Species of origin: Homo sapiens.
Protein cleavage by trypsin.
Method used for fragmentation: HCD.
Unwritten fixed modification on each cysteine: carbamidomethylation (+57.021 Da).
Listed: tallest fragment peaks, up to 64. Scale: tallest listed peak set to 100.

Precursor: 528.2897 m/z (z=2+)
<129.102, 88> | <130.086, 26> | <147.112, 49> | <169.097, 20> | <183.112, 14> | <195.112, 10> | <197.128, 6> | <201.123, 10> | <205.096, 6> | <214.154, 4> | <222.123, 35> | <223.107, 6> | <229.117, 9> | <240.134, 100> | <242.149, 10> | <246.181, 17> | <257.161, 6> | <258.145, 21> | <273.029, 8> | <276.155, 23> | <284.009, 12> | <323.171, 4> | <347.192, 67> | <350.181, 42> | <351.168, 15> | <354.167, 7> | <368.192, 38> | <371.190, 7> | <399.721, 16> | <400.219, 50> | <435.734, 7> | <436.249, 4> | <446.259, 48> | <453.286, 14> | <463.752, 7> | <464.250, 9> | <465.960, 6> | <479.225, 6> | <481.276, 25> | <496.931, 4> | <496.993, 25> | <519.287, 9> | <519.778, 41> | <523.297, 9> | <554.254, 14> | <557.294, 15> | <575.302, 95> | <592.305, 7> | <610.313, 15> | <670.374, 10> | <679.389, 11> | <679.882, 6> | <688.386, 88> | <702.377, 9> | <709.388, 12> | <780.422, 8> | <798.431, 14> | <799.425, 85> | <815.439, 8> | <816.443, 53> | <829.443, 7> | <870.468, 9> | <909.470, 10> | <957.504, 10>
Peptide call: [-17.0265]-QKQIEVAEK (prob. 99%)
Modified residues: cyclisation to pyroglutamate on the N-terminus; Calculated mass: 1054.5659 Da; Precursor mass error: -1.0 ppm; Matched intensity: 78%; Order not fixed by the main ion series: Q1-K2
Peak identities:
y1-H2O+	129.102
y1-NH3+	130.086
y1+	147.112
EV-CO internal	201.123
QI-CO internal	214.154
b2-H2O+	222.123
b2-NH3+	223.107
EV internal	229.117
b2+	240.134
QI internal	242.149
KQ internal	257.161
y2-H2O+	258.145
y2+	276.155
y3+	347.192
b3-H2O+	350.181
b3-NH3+	351.168
b3+	368.192
QIE internal	371.190
y7-H2O++	399.721
y4+	446.259
b4-NH3+	464.250
b4+	481.276
precursor-H2O++	519.287
precursor-NH3++	519.778
y5-H2O+	557.294
y5+	575.302
b5-H2O+	592.305
b5+	610.313
y6-H2O+	670.374
y6+	688.386
b6+	709.388
b7+	780.422
y7-H2O+	798.431
y7-NH3+	799.425
y7+	816.443
b8+	909.470